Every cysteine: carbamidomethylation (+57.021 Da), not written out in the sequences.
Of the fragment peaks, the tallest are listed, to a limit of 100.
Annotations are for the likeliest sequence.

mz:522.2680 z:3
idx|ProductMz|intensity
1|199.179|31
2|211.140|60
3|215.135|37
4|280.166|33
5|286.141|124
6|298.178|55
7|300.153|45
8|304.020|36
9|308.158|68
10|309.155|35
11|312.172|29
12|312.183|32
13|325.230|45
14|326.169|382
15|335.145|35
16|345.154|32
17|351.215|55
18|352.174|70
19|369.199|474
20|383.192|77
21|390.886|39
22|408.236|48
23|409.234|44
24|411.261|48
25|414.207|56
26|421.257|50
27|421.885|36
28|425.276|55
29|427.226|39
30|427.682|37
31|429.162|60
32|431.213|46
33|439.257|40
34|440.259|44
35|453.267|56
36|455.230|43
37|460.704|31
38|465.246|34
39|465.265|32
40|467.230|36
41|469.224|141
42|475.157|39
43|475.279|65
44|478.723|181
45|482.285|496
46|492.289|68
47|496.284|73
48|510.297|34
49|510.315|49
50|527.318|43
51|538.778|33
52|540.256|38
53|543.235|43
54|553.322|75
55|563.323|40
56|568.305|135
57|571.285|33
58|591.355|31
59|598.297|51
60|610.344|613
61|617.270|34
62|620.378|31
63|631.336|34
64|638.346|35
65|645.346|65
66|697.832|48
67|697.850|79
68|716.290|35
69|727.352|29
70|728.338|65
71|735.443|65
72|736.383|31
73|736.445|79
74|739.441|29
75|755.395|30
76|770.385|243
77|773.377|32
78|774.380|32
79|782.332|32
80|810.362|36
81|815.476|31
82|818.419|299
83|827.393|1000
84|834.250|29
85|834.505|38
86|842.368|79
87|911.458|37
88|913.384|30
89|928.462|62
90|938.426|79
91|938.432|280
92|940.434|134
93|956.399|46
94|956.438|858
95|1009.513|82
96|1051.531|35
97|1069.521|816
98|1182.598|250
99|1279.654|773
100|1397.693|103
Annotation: y(2) +HR (312.183) | y(3) +G (369.199) | y(4) +L (482.285) | y(5) +A (553.322) | y(6) +G (610.344) | y(7) +C (770.385) | y(8) +G (827.393) | y(8)++ (414.207) | y(9) +E (956.438) | y(9)++ (478.723) | y(10) +I (1069.521) | y(11) +L (1182.598) | y(12) +P (1279.654) | y(12)+++ (427.226) | y(13)++ +D (697.850) | b(3) +GLD (286.141) | b(4) +P (383.192) | b(5) +L (496.284) | y(3)-NH3 (352.174) | y(4)-NH3 (465.265) | y(8)-NH3 (810.362) | y(9)-H2O (938.426) | y(10)-H2O (1051.531) | y(12)-H2O++ (631.336) | b(6)-H2O (591.355) | internal-LDPL (439.257) | internal-PLIEG (510.297)
Top candidate: GLDPLIEGCGALGHR (high)
Modifications: only the fixed ones
Molecular formula: C66H109N21O21S
Matched intensity: 60%
Bond coverage: 12 of 14
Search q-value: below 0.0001
From protein: Exopolyphosphatase (ppx1, A0A0H3C928)
Location: 307-321
Organism: Caulobacter vibrioides
Residues whose order the peaks leave open: G1-L2, H14-R15

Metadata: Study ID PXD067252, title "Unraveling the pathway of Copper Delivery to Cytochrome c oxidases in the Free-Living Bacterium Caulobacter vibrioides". The sample analysed here came from Caulobacter vibrioides NA1000. Sample details: strain: NA1000; material: whole cells. The digesting enzyme was trypsin. Data acquired on timsTOF Pro.